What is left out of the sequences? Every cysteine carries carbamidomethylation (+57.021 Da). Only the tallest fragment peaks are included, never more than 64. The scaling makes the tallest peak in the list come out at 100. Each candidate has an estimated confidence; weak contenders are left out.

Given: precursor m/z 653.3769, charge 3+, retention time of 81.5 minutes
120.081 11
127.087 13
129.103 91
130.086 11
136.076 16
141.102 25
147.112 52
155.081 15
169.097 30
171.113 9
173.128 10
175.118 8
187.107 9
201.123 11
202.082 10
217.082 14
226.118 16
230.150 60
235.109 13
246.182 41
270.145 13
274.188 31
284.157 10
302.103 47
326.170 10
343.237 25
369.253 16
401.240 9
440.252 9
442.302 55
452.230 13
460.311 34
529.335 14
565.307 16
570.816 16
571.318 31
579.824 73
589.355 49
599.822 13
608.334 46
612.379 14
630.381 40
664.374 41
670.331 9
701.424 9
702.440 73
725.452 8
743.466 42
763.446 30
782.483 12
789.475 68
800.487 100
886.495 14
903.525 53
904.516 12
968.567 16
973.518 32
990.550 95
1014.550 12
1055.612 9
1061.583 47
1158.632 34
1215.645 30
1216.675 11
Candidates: {"TKIVSTLGPASNSLETIVK": "99%"}
Modified residues: none; Calculated monoisotopic mass: 1957.1096 Da; Intensity explained: 79%; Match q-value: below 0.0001; Protein match: Pyruvate kinase (BSQ49_06445, A0A3Q8CXL4); Protein positions: 4-22; Organism: Liquorilactobacillus hordei; Measured neutral mass: 1957.109 Da; Order taken from the database: T1-K2, T16-I17
Identified fragments: 127.087 = int GP-CO; 129.103 = y1-H2O+; 130.086 = y1-NH3+; 141.102 = int PA-CO; 147.112 = y1+; 155.081 = int GP; 169.097 = int PA; 171.113 = int LG; 173.128 = int SL-CO; 187.107 = int VS; 201.123 = int SL; 202.082 = int SN; 226.118 = int GPA; 230.150 = b2+; 246.182 = y2+; 343.237 = b3+; 401.240 = int IVST; 442.302 = b4+; 460.311 = y4+; 529.335 = b5+; 570.816 = y11-H2O++; 579.824 = y11++; 589.355 = y5+; 599.822 = y12-NH3++; 608.334 = y12++; 612.379 = b6-H2O+; 630.381 = b6+; 702.440 = y6+; 725.452 = b7-H2O+; 743.466 = b7+; 782.483 = b8-H2O+; 789.475 = y7+; 800.487 = b8+; 886.495 = y8-NH3+; 903.525 = y8+; 968.567 = b10+; 973.518 = y9-NH3+; 990.550 = y9+; 1055.612 = b11+; 1061.583 = y10+; 1158.632 = y11+; 1215.645 = y12+

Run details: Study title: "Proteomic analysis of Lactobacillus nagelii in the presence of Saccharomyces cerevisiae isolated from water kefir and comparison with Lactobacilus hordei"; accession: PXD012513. Sample conditions: organism: Liquorilactobacillus hordei; strain: TMW 1.1822; material: whole culture cells; treatment: none (single culture); time: 10 hour; medium: water kefir medium. Digestion enzyme: trypsin. Acquisition: HCD on Q Exactive HF.